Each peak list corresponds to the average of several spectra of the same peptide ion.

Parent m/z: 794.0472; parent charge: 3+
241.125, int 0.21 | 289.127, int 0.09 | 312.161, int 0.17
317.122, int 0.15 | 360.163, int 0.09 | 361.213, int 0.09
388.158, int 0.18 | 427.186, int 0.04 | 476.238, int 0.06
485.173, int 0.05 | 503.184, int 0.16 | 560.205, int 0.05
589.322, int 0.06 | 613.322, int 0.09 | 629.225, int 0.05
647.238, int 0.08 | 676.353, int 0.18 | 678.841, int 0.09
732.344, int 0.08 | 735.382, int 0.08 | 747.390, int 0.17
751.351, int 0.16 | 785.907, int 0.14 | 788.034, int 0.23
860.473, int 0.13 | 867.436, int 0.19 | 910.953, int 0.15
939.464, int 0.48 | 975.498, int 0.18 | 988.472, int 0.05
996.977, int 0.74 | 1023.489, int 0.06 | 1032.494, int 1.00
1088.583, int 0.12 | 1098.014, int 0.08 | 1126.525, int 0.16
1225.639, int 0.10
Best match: GAGMADGSYTIMHLDLASLDSVR
Certainty: 99%
Modified residues: none | Formula: C100H162N28O35S2 | Share of listed intensity explained: 92% | Bond coverage: 19 of 22 | Order not shown by the fragments: G1-A2, S21-R23
Marked peaks:
- 289.127: a4
- 317.122: b4
- 360.163: a5
- 361.213: y3
- 388.158: b5
- 476.238: y4
- 485.173: b6-H2O
- 503.184: b6
- 560.205: b7
- 589.322: y5
- 613.322: y11^2+
- 629.225: b8-H2O
- 647.238: b8
- 676.353: y6
- 678.841: y12^2+
- 732.344: y20^3+
- 735.382: y13^2+
- 747.390: y7
- 751.351: y21^3+
- 785.907: y14^2+
- 788.034: parent-H2O^3+
- 860.473: y8
- 867.436: y15^2+
- 910.953: y16^2+
- 939.464: y17^2+
- 975.498: y9
- 996.977: y18^2+
- 1023.489: y19-H2O^2+
- 1032.494: y19^2+
- 1088.583: y10
- 1098.014: y20^2+
- 1126.525: y21^2+
- 1225.639: y11

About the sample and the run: Taxonomy: Zea mays. Fragmentation was done with CID.